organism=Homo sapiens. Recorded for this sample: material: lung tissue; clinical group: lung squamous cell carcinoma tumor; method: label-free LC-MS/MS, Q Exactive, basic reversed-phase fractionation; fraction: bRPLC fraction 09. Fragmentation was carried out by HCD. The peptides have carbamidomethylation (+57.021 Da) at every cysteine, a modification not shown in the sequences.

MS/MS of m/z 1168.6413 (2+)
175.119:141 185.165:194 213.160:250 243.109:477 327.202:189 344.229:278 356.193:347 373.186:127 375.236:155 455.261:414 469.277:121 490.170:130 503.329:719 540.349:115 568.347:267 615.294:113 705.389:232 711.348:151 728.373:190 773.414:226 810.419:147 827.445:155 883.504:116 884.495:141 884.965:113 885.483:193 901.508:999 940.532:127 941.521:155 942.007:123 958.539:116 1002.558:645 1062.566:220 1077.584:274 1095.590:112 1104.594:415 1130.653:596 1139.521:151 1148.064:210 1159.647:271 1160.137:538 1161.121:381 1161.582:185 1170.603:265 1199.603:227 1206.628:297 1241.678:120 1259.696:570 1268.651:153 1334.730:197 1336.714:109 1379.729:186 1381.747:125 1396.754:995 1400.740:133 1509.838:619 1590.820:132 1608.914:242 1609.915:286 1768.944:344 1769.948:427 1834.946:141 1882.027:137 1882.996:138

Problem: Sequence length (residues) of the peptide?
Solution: 20 residues.

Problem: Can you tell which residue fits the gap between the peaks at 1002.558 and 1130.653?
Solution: Measured gap 128.095 versus residue mass 128.095: a match to lysine (K).

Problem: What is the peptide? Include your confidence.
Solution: {"VLNQLCVLHEKTPVSDRVTK": "99%"}

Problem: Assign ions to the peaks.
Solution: 901.508: y8+, 1396.754: y12+, 503.329: y4+, 1002.558: y9+, 1509.838: y13+, 1130.653: y10+, 1259.696: y11+, 1160.137: prec-NH3++, 243.109: int NQ, 1769.948: y15+ 13C, 455.261: b4+, 356.193: int LNQ, 1768.944: y15+, 1206.628: b10+, 1609.915: y14+ 13C, 1077.584: b9+, 1159.647: prec-H2O++, 568.347: b5+, 213.160: b2+, 1608.914: y14+, 705.389: y6+, 1062.566: y18++, 1334.730: b11+, 185.165: a2+, 728.373: b6+, 327.202: b3+, 1379.729: y12-NH3+, 827.445: b7+, 941.521: y16++, 711.348: b6-NH3+, 810.419: b7-NH3+, 1882.027: y16+, 940.532: b8+, 469.277: int LNQL, 1241.678: y11-H2O+, 883.504: y8-H2O+, 540.349: a5+, 884.965: y15++, 1095.590: b19++

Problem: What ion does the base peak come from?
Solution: The m/z 901.508 peak is y8+, meaning the last 8 residues (PVSDRVTK), charge 1+.

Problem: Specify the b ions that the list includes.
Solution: b2, b3, b4, b5, b6, b7, b8, b9, b10, b11 and b19.

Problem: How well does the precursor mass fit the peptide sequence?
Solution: Theoretical m/z 1168.6414; mass error -0.1 ppm.